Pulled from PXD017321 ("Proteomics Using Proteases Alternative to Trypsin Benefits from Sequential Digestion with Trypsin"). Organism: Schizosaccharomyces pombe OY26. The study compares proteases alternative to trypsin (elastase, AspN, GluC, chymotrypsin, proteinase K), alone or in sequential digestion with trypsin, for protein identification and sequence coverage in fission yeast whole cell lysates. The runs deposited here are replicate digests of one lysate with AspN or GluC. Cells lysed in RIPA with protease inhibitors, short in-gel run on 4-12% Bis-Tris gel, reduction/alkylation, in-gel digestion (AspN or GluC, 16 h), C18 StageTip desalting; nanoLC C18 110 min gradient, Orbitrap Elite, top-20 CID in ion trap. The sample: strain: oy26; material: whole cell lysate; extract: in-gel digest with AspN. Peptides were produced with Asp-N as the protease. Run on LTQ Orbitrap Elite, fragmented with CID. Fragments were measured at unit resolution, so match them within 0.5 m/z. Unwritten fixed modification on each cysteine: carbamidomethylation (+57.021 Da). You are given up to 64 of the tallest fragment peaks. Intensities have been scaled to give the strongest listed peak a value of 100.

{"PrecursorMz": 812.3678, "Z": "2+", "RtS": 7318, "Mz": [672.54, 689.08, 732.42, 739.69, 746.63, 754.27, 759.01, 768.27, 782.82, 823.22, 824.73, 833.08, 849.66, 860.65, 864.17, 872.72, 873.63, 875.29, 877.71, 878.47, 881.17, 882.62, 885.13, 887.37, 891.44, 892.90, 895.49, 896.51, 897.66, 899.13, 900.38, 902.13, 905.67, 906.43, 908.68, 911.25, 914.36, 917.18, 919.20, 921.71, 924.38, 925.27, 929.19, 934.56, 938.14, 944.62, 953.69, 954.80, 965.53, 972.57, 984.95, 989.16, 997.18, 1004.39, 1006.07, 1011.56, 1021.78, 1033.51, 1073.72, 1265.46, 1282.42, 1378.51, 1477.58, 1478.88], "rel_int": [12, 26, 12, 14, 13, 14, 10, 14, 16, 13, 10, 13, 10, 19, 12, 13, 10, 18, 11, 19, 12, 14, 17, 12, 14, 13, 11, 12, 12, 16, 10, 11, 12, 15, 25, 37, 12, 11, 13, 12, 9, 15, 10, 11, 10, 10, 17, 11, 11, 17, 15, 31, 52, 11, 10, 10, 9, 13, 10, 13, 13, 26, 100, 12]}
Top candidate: DLIDYEEEEELVQ (confident)
Chemical formula: C70H106N14O30
Share of listed intensity explained: 18%
Protein match: ATP-dependent RNA helicase uap56 (uap56, O13792)
Residues: 7-19
Species: Schizosaccharomyces pombe
Measured neutral mass: 1622.721 Da
Annotated peaks: y7 at 875.29, y8 at 1004.39, b10 at 1265.46, y10 at 1282.42, b11 at 1378.51, b12 at 1477.58